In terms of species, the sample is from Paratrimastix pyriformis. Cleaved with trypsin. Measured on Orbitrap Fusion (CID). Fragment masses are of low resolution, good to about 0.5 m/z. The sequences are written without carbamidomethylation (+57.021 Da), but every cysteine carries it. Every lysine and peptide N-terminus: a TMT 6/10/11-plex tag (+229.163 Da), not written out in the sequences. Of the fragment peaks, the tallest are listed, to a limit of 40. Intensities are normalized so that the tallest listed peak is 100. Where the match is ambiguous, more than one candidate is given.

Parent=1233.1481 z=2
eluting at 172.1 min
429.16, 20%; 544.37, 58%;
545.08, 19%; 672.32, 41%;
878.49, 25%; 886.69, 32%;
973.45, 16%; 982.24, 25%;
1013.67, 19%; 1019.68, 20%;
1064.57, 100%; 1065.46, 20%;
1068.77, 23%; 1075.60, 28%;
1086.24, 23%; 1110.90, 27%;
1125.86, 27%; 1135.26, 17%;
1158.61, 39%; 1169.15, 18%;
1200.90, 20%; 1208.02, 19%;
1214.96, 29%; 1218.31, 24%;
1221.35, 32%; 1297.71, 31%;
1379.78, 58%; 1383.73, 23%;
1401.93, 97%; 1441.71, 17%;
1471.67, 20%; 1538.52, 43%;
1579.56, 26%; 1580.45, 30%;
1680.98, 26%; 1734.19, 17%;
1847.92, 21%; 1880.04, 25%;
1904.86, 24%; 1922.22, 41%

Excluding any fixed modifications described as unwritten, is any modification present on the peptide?
No, none.

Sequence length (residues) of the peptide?
The peptide is 20 residues long.

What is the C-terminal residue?
Residue: arginine (R).

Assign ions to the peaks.
878.49 [y7], 1064.57 [y9], 1379.78 [y12], 1680.98 [y15], 1922.22 [y17], 429.16 [b2], 544.37 [b3], 672.32 [b4], 886.69 [b6], 973.45 [b7], 1401.93 [b11], 1847.92 [b15], 1068.77 [b8-18], 1383.73 [b11-18], 1441.71 [b12-17], 1065.46 [y9+i]

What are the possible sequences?
QADQITSILSDGELFSGWIR (prob. 99%)

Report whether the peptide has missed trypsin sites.
Missed cleavages: none.

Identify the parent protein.
Uncharacterized protein (PAPYR_1802, A0ABQ8US66), residues 1320 to 1339.

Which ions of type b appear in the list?
b2, b3, b4, b6, b7, b11 and b15.

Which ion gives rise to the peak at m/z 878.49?
Peak m/z 878.49 -> y7: the last 7 residues (LFSGWIR), charge 1+.